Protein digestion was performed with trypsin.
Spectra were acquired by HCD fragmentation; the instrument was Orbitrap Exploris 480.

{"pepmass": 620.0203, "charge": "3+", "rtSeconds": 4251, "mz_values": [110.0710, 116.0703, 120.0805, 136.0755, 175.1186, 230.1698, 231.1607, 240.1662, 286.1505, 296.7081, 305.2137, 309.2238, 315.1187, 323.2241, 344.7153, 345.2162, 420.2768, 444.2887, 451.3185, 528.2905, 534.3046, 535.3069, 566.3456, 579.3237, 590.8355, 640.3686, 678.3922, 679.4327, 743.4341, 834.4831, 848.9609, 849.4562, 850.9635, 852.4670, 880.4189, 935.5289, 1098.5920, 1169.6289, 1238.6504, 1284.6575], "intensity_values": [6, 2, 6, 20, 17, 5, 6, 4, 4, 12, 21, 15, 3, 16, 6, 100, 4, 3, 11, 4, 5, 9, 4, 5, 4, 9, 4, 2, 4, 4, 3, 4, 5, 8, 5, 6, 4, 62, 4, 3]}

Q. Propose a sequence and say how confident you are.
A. {"(+304.21)-RLN(+0.98)AYTGVVYLQR": "very strong, 99%"}

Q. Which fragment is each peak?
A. 175.12: y1 +R | 579.32: y4 +YLQ | 678.39: y5 +V | 834.48: y7 +GV | 935.53: y8 +T | 1098.59: y9 +Y | 1169.63: y10 +A | 1284.66: y11 +N(+0.98) | 231.16: b1^2 +(+304.21)-R | 345.22: b3^2 +LN(+0.98) | 590.84: b8^2 | 640.37: b9^2 +V | 286.15: y2-NH3 | 743.43: b4-NH3 | 136.08: Y immonium | 305.21: tag ion

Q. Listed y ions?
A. y1, y4, y5, y7, y8, y9, y10 and y11.

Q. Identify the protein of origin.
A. Fibulin-2 (FBLN2, P98095), residues 1134 to 1146.